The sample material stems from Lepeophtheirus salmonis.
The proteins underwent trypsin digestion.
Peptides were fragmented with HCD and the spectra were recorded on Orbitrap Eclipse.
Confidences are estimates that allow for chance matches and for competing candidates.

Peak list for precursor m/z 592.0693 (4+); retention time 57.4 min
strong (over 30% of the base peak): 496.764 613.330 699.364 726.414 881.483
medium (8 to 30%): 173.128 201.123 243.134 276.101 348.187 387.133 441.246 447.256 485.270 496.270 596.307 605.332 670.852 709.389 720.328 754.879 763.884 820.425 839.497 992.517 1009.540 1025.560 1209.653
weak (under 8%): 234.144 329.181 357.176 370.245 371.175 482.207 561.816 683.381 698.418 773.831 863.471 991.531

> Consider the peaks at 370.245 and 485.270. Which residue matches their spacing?
gap=115.025; residue=aspartate (D); residue mass=115.027

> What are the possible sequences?
KQIDQILEGMSIQPTHVVNSK
Estimated confidence: 99%

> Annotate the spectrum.
- 173.13: int SI-CO
- 201.12: int SI
- 234.14: y(2)
- 243.13: int LE
- 276.10: int GMS
- 329.18: int SIQ
- 348.19: y(3)
- 357.18: int QID
- 370.25: b(3)
- 441.25: y(8)++
- 447.26: y(4)
- 485.27: b(4)
- 496.27: y(9)-H2O++
- 496.76: y(9)-NH3++
- 561.82: y(10)++
- 596.31: b(5)-NH3
- 605.33: y(11)++
- 613.33: b(5)
- 670.85: y(12)++
- 683.38: y(6)
- 698.42: a(6)
- 699.36: y(13)++
- 709.39: b(6)-NH3
- 726.41: b(6)
- 754.88: y(14)-H2O++
- 763.88: y(14)++
- 820.43: y(15)++
- 839.50: b(7)
- 863.47: y(8)-H2O
- 881.48: y(8)
- 991.53: y(9)-H2O
- 992.52: y(9)-NH3
- 1009.54: y(9)
- 1025.56: b(9)
- 1209.65: y(11)

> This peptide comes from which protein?
Female cement gland peroxidase 2 (A0A649ZUF4), residues 439 to 459; the same sequence is also encoded elsewhere (other genes: 1).

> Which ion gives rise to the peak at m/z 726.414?
At m/z 726.414: b(6), corresponding to the first 6 residues (KQIDQI), charge 1+.

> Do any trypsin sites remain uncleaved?
1, after K1.

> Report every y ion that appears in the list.
y2, y3, y4, y6, y8, y9, y10, y11, y12, y13, y14 and y15.